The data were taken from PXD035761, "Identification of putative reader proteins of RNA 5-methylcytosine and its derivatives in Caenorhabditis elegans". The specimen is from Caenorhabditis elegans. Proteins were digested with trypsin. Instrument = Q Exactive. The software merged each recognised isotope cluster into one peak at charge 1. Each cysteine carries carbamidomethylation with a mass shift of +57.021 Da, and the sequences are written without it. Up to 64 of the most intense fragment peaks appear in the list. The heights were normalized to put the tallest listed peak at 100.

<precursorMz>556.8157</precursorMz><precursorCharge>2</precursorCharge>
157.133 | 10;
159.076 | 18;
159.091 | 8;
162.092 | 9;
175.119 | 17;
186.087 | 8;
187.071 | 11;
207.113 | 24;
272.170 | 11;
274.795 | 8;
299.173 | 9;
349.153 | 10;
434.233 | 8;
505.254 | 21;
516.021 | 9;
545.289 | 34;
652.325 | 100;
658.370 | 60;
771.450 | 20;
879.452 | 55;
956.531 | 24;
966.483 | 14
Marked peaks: 175.119: y(1), 272.170: y(2), 545.289: y(4), 658.370: y(5), 771.450: y(6), 956.531: y(8), 299.173: internal-GQL
Top candidate: GVGQLLCIPR
Assignment confidence: 99%
Elemental formula: C48H85N15O13S
Monoisotopic mass: 1111.6172 Da
Precursor mass error: -0.3 ppm
Cleavages seen: 6 of 9
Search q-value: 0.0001
From protein: ATP-dependent DNA helicase (CELE_Y69H2.7, K8F7X9)
Position in protein: 298-307
Species: Caenorhabditis elegans
Precursor neutral mass: 1111.617 Da